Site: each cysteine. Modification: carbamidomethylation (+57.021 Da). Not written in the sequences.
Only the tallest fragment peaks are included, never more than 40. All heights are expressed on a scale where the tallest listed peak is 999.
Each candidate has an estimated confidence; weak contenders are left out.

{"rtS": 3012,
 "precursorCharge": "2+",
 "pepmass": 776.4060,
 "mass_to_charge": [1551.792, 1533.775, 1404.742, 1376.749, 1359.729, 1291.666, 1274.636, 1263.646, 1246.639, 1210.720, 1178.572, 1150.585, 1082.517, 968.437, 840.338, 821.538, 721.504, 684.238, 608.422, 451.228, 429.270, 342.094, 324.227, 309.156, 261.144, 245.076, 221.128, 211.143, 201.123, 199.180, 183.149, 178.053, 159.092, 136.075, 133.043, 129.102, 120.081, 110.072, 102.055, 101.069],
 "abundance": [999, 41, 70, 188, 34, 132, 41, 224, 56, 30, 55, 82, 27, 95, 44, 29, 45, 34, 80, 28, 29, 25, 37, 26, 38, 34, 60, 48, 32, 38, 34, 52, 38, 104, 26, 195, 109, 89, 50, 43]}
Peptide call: (pyro)-QDDENVRKPLLIE [0.99]
PTMs: cyclisation to pyroglutamate on the N-terminus
Theoretical neutral mass: 1550.7940 Da
Mass error: +2.2 ppm
Intensity explained: 56%
Bond coverage: 7 of 12
Annotation:
101.069,imm. Q
102.055,imm. E
261.144,y2
342.094,b3
684.238,b6
840.338,b7
968.437,b8
1150.585,a10
1178.572,b10
1210.720,y10
1274.636,b11-NH3
1291.666,b11
1376.749,a12
1404.742,b12
1551.792,precursor

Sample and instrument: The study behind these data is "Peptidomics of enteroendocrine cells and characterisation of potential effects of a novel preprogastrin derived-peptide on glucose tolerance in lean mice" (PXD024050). Source species: Mus musculus. The workflow contained no protease digestion step. Instrument of acquisition: Q Exactive.